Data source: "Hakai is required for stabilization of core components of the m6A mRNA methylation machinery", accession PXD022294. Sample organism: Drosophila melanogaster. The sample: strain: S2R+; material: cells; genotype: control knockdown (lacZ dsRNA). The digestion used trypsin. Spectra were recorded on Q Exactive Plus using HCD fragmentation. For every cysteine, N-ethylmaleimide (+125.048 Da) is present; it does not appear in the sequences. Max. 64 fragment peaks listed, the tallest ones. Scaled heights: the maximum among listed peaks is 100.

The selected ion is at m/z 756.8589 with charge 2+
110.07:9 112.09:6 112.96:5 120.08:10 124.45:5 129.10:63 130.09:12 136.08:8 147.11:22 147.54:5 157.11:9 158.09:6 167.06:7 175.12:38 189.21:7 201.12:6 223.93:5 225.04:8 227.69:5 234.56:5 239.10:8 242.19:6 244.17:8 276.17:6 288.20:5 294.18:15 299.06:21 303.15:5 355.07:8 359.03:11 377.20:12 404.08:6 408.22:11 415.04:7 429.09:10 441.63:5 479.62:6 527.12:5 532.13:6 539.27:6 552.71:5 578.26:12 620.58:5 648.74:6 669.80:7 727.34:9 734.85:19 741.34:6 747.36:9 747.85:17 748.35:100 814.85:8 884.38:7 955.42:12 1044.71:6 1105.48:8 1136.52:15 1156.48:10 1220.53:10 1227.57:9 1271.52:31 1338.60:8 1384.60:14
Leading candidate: KIDSNAESEMNFK (good, 90%)
Chemical formula: C63H101N17O24S
Theoretical neutral mass: 1511.6926 Da
Mass error: +7.0 ppm
Backbone bonds with an ion: 9 of 12
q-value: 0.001
Species: Drosophila melanogaster
Residues whose order the peaks leave open: S4-N5, E7-E9
Peak annotations:
mz,ion
120.08,imm(F)
129.10,y1-H2O
130.09,y1-NH3
147.11,y1
242.19,b2
276.17,y2-H2O
294.18,y2
408.22,y3
539.27,y4
741.34,b7-NH3
747.85,prec-H2O++
748.35,prec-NH3++
884.38,y7
955.42,y8
1105.48,b10
1156.48,y10
1271.52,y11
1384.60,y12